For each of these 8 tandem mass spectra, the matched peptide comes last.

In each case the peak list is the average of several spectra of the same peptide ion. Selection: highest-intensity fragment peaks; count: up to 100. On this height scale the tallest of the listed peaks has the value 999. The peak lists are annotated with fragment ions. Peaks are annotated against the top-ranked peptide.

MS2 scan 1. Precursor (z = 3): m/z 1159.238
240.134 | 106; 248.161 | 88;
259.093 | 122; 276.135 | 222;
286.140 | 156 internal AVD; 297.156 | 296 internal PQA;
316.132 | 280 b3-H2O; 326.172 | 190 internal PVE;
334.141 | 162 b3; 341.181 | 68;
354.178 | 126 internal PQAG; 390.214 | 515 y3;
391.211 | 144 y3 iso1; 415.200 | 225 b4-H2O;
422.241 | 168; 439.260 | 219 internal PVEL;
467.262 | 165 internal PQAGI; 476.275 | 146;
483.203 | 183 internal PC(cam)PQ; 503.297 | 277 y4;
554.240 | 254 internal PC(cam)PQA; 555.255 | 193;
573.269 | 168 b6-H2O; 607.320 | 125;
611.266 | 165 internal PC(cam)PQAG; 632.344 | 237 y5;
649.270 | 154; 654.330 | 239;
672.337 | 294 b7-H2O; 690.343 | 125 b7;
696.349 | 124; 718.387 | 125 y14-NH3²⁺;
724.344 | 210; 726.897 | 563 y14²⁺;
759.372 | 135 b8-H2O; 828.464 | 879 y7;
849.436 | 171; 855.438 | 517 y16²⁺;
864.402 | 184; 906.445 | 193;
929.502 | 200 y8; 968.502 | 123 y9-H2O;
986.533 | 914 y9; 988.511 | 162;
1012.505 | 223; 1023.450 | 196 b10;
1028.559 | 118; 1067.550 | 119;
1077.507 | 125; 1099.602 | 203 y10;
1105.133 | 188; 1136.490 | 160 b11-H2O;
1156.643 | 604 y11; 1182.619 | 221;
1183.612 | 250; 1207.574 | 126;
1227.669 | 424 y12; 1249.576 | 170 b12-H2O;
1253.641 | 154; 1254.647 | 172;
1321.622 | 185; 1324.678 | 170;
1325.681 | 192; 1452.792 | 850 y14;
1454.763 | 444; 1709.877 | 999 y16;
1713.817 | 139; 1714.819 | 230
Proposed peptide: TMTVGTVSMDMLAVDLTPC(cam)PQAGIGTPVELWGK, highly likely
Taxon: Escherichia coli

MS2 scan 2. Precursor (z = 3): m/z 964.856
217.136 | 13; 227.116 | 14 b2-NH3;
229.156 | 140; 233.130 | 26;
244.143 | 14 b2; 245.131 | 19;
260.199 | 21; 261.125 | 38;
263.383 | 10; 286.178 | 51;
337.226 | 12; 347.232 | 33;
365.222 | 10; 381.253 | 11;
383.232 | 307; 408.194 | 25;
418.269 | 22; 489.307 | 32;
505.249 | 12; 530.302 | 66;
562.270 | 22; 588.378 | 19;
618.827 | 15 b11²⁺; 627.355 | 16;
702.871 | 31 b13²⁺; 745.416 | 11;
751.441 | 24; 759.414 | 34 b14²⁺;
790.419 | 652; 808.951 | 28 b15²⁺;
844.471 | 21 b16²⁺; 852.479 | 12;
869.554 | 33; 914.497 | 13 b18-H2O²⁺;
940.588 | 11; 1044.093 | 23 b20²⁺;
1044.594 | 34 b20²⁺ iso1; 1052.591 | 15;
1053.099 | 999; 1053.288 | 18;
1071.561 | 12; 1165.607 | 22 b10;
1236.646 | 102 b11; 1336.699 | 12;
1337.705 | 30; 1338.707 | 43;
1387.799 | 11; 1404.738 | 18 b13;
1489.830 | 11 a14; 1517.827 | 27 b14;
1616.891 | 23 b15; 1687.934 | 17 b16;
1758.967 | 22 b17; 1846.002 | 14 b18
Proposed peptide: SRPYLFSNSLAPAIVAASIKVLEM(ox)VEA, highly likely
Taxon: Escherichia coli

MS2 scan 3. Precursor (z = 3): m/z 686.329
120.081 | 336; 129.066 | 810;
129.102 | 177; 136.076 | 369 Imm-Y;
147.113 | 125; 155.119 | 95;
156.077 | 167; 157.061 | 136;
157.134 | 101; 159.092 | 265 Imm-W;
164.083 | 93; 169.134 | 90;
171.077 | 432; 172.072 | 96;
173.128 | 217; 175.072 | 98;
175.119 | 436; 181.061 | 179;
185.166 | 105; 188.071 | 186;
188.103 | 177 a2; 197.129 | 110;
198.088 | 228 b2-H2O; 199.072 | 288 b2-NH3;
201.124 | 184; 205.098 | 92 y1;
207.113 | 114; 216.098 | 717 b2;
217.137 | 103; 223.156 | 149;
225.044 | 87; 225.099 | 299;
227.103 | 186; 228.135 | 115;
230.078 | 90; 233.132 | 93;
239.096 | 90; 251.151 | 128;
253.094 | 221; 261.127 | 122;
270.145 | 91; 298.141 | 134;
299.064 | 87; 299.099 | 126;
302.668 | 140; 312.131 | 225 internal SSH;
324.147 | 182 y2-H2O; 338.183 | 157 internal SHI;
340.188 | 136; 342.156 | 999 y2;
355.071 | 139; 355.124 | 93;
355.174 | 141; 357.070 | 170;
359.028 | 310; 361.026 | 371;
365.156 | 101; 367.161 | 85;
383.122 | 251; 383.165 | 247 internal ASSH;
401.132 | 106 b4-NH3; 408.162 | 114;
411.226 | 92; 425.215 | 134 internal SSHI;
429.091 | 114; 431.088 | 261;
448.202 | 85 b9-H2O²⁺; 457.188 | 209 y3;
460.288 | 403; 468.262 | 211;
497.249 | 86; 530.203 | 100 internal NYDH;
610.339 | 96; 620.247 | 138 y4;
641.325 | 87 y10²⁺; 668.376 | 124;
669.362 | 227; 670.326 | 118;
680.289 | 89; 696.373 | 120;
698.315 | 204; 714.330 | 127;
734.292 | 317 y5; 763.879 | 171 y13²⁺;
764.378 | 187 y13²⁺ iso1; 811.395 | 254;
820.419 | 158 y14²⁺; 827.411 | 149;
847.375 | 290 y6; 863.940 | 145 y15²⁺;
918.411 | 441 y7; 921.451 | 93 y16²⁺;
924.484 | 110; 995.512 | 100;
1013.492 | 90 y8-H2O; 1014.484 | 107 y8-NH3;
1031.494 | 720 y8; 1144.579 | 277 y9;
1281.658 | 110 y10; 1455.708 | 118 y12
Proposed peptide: TNN(deam)SIASSHILALNYDHW, almost certain
Taxon: Escherichia coli

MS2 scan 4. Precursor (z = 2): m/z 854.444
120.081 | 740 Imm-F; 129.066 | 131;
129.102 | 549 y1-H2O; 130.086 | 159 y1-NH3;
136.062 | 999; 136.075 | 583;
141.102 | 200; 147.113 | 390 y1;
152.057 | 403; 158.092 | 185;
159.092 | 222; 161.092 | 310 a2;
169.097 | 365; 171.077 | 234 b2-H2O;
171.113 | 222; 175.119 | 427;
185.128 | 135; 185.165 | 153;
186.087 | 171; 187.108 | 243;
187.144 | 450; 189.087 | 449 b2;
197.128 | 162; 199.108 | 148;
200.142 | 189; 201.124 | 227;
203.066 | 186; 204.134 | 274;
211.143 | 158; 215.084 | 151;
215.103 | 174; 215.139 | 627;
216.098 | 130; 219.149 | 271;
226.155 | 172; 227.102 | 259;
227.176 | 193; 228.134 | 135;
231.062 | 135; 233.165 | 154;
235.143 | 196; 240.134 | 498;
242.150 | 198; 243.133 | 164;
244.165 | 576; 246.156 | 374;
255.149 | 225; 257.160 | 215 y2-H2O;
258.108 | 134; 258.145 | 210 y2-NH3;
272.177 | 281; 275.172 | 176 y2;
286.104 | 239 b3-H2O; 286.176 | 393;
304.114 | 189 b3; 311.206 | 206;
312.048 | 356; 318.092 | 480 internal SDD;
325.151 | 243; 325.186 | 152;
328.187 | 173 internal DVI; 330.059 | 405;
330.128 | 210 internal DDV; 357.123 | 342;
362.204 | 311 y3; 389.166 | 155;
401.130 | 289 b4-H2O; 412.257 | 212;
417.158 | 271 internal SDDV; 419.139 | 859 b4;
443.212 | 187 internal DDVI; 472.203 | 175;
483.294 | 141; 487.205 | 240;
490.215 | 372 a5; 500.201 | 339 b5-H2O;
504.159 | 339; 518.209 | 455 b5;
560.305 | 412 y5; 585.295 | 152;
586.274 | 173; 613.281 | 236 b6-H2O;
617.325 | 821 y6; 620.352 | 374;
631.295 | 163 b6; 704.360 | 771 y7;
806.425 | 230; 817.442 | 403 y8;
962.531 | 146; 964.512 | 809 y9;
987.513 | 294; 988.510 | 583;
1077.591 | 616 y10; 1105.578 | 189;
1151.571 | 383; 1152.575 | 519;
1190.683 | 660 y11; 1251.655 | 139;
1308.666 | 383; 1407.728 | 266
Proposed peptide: TSDDVIIFLSGPTSQK, almost certain

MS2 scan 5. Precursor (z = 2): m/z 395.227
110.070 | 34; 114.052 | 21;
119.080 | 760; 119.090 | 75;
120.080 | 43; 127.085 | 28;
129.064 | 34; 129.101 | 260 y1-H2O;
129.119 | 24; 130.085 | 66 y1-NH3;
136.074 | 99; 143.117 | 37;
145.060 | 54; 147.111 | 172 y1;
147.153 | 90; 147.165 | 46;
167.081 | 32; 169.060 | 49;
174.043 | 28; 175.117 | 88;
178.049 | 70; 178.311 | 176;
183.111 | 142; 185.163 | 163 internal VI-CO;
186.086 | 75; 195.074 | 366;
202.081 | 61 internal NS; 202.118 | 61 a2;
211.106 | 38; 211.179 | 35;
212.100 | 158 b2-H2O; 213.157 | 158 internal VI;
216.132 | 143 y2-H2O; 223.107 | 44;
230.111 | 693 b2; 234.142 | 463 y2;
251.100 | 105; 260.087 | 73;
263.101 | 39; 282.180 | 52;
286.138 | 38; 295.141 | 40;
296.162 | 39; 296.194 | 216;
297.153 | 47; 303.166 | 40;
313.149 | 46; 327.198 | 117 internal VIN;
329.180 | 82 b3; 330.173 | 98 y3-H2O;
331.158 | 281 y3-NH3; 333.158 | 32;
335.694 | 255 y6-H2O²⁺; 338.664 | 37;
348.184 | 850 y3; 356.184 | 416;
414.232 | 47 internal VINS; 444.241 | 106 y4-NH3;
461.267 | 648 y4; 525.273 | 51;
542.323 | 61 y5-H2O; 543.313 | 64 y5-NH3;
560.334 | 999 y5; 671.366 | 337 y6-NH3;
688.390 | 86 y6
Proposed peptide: TQVINSK, almost certain
Taxon: Escherichia coli

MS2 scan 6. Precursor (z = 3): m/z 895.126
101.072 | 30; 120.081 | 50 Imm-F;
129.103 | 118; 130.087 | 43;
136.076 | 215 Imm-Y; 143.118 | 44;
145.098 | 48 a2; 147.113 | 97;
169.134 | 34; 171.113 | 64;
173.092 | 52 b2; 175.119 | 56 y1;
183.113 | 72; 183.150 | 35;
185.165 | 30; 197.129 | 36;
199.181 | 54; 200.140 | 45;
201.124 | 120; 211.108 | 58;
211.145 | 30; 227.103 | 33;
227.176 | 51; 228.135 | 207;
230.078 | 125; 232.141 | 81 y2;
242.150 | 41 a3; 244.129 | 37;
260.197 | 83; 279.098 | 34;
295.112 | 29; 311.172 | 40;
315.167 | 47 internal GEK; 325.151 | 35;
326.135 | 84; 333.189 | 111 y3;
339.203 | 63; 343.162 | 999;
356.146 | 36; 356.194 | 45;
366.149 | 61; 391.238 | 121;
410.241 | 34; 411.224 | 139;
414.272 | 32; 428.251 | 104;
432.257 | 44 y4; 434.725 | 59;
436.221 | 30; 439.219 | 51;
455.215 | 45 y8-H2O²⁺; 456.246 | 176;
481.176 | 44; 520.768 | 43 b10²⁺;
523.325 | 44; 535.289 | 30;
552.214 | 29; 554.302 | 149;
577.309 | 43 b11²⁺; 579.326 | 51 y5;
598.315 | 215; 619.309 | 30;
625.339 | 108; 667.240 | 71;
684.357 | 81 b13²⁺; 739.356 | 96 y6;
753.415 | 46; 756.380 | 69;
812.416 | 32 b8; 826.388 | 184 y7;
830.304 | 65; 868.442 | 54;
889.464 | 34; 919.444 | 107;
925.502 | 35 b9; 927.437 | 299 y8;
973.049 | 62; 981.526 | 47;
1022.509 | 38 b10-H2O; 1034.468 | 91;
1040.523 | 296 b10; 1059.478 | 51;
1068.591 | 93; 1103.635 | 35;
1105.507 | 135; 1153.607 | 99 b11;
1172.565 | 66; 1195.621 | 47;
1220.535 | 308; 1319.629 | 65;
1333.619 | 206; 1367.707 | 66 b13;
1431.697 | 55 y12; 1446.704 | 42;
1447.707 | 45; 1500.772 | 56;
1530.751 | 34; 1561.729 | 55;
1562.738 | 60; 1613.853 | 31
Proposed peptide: TAPGEKEVIDLVDYLLTSC(cam)FVTGR, almost certain
Taxon: Escherichia coli

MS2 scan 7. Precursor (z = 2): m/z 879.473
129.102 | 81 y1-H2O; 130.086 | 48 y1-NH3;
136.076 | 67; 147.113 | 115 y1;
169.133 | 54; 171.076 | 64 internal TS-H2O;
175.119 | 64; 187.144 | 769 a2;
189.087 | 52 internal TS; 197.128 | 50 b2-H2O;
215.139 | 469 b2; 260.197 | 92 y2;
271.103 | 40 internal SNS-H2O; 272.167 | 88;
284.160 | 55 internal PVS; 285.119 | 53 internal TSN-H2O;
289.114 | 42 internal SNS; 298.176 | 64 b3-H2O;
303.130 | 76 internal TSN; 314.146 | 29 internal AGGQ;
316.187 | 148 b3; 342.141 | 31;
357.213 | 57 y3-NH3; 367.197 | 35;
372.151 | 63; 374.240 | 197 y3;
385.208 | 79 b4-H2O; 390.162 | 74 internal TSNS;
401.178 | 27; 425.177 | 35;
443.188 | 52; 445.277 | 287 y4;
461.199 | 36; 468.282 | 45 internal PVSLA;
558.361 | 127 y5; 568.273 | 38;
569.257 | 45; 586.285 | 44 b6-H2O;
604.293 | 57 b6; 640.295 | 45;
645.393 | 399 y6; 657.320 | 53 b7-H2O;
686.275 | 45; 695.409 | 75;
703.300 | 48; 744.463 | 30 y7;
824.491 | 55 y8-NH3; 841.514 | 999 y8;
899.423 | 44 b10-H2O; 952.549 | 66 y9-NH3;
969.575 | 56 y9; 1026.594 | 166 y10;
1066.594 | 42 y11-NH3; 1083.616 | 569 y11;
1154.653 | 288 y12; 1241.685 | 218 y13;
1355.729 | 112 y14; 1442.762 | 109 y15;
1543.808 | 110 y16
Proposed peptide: TITSNSAGGQPVSLANLK, almost certain
Taxon: Escherichia coli

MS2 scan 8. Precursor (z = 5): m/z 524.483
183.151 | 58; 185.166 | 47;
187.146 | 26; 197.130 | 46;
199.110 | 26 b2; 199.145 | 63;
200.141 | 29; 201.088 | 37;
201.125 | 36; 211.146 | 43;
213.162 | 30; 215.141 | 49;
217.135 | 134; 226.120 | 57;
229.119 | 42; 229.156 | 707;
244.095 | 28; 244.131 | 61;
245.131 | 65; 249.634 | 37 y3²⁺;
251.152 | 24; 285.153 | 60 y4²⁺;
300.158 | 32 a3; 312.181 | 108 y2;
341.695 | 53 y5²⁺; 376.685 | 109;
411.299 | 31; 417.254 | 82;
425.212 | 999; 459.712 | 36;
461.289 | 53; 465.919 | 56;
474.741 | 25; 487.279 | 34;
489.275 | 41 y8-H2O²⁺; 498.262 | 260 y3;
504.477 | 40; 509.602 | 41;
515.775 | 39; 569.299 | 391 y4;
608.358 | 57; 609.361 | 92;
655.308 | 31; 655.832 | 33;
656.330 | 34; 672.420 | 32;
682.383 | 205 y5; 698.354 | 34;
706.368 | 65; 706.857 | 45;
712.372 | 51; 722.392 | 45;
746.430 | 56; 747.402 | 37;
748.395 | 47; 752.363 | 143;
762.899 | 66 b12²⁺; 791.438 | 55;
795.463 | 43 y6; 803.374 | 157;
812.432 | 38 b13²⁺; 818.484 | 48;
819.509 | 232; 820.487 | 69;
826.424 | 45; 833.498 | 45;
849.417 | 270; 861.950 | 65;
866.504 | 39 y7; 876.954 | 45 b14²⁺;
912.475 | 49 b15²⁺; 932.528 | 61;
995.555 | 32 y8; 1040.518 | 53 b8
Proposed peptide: TPERWEQLKDQIVEALLAWHR, almost certain
Taxon: Escherichia coli

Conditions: The origin of the sample is Escherichia coli. Fragment ions were generated by HCD.